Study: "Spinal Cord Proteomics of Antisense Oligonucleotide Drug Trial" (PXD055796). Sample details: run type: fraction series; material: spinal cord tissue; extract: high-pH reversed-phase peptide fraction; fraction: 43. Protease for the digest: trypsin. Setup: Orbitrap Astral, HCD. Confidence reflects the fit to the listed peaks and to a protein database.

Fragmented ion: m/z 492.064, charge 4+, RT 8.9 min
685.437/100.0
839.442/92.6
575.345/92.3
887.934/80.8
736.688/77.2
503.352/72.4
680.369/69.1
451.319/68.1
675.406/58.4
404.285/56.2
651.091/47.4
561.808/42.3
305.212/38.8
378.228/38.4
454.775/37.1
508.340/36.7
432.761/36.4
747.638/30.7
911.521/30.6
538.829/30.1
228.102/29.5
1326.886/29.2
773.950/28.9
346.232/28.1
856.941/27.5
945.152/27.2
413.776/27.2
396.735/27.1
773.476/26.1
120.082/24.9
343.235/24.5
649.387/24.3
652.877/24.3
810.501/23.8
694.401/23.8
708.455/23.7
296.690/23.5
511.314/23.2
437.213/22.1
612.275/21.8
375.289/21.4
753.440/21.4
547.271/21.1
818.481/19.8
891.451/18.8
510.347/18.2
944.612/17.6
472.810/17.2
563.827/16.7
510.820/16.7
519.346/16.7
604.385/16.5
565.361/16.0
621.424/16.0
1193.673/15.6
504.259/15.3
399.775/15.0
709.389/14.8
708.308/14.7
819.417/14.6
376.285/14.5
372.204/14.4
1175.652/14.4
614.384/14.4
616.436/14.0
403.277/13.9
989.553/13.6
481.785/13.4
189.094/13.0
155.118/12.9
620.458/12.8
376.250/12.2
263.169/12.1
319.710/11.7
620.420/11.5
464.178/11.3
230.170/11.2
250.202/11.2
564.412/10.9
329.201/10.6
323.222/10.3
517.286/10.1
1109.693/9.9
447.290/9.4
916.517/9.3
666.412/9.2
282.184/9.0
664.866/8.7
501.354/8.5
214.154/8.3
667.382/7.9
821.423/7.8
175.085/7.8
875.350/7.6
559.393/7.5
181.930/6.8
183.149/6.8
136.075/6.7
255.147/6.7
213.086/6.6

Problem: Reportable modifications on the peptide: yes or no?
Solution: Yes, list a TMTpro tag on the N-terminus and a TMTpro tag on K11.

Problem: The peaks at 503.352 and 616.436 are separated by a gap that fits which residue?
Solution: Difference 113.084, in line with leucine or isoleucine (L/I) (residue mass 113.084).

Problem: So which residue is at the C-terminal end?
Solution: Arginine (R).

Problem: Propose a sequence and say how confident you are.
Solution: [TMTpro]-VVISLQLTAEK[TMTpro]R
Estimated probability: 95%
Runners-up: none

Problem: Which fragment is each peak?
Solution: 305.212 (intact tag) | 376.285 (a1) | 404.285 (b1) | 454.775 (y5++) | 503.352 (b2) | 511.314 (y6++) | 575.345 (y7++) | 616.436 (b3) | 666.412 (y9-H2O++) | 675.406 (y9++) | 944.612 (b6)

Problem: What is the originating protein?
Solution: Peroxiredoxin-6 (PRDX6, P30041), residues 163 to 174.

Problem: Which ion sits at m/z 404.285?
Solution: At m/z 404.285 the ion is b1, which denotes the first residue (V), charge 1+.

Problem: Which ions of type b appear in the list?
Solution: b1, b2, b3 and b6.